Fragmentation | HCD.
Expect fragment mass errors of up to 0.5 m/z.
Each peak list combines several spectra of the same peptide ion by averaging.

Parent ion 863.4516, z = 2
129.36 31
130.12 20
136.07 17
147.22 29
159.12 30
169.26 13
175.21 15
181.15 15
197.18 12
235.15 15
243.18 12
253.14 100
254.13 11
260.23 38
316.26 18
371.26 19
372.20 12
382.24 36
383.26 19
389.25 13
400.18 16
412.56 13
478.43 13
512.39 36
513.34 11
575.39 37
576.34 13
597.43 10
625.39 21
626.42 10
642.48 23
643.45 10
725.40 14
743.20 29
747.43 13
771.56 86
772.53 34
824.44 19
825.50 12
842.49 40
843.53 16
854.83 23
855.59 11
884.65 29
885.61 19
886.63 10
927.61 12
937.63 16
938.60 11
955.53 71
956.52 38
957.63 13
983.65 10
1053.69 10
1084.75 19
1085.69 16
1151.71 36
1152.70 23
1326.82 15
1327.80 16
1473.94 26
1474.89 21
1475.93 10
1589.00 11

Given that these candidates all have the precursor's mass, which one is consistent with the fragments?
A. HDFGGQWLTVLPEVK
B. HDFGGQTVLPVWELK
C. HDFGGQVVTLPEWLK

Pick B, HDFGGQTVLPVWELK.

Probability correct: 99%
Fragment matches:
147.22 → y1
159.12 → imm W
235.15 → b2-H2O
243.18 → y2-NH3
253.14 → b2
260.23 → y2
371.26 → y3-H2O
382.24 → b3-H2O
389.25 → y3
400.18 → b3
478.43 → b9++
575.39 → y4
576.34 → y4 13C
625.39 → b6-NH3
626.42 → b6-NH3 13C
642.48 → b6
643.45 → b6 13C
725.40 → b7-H2O
771.56 → y6
772.53 → y6 13C
824.44 → b8-H2O
842.49 → b8
843.53 → b8 13C
854.83 → precursor-H2O++
884.65 → y7
885.61 → y7 13C
927.61 → a9
937.63 → b9-H2O
938.60 → b9-H2O 13C
955.53 → b9
956.52 → b9 13C
983.65 → y8
1084.75 → y9
1085.69 → y9 13C
1151.71 → b11
1152.70 → b11 13C
1326.82 → y12
1473.94 → y13
1474.89 → y13 13C
1589.00 → y14